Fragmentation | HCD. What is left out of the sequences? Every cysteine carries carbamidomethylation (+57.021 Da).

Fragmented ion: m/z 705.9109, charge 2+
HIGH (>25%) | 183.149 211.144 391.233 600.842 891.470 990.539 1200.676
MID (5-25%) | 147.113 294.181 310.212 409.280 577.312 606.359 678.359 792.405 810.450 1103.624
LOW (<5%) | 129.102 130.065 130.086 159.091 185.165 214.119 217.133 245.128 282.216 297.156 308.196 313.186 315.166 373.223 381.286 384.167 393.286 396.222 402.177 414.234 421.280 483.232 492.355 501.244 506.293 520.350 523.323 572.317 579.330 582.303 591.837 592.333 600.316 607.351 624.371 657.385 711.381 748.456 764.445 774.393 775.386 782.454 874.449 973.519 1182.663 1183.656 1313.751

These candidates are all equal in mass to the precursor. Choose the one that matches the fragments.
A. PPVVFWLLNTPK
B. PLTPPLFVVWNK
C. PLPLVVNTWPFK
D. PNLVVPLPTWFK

C, which is PLPLVVNTWPFK. Match counts for b and y ions: 4 for A, 7 for B, 17 for C and 7 for D.

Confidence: confident
Fragment matches: a2 183.15, b2 211.14, y10 1200.68, y8 990.54, y3 391.23, y10++ 600.84, y7 891.47, internal PLV 310.21, y6 792.41, y9 1103.62, y4 577.31, internal PLVV 409.28, y5 678.36, y2 294.18, y1 147.11, internal PF-CO 217.13, b3 308.20, internal PF 245.13, b4 421.28, internal PLVVNT 624.37, Imm-W 159.09, internal PLVVN 523.32, y1-H2O 129.10, b5 520.35, y1-NH3 130.09, y10-NH3 1183.66, y3-H2O 373.22, y11++ 657.39, internal VVNT 414.23, internal VNT 315.17, a4 393.29, y10-NH3++ 592.33, internal VNTW 501.24, y11 1313.75, a5 492.36, internal NTW 402.18, y8-NH3 973.52, internal VNT-H2O 297.16, y7-NH3 874.45, internal NTW-H2O 384.17, internal VVN 313.19, y10-H2O++ 591.84, y10-H2O 1182.66, y6-H2O 774.39, internal VN 214.12